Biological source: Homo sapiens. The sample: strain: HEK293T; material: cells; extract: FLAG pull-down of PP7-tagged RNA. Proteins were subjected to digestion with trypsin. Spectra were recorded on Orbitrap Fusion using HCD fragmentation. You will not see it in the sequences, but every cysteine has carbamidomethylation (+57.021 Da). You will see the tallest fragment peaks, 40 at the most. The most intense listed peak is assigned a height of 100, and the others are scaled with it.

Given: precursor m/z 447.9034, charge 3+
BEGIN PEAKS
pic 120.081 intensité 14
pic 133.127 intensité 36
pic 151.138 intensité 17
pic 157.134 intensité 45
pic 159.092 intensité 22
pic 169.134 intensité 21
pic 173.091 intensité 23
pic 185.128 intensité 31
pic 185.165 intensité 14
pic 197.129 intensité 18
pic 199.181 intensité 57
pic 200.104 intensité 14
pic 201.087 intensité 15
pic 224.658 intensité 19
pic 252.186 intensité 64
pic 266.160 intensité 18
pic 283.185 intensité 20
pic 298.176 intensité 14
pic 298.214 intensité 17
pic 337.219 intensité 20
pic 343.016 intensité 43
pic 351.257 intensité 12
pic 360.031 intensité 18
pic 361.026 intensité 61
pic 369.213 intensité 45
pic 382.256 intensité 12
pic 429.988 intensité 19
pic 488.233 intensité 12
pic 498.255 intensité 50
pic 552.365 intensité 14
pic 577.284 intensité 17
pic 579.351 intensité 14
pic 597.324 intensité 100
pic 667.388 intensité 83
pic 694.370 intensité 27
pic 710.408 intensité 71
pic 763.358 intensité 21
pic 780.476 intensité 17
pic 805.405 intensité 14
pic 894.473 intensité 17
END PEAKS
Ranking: {"AEDK(+4.03)EWMPVTK(+4.03)": 0.99}
Share of listed intensity explained: 25%; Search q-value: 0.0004; Organism: Homo sapiens; Precursor neutral mass: 1340.688 Da
Explained peaks:
* 151.138 = y1
* 252.186 = y2
* 351.257 = y3
* 224.658 = y4++
* 579.351 = y5
* 894.473 = y7
* 201.087 = b2
* 577.284 = b5
* 763.358 = b6
* 133.127 = y1-H2O
* 173.091 = a2
* 298.176 = internal-PVT
* 159.092 = Imm-W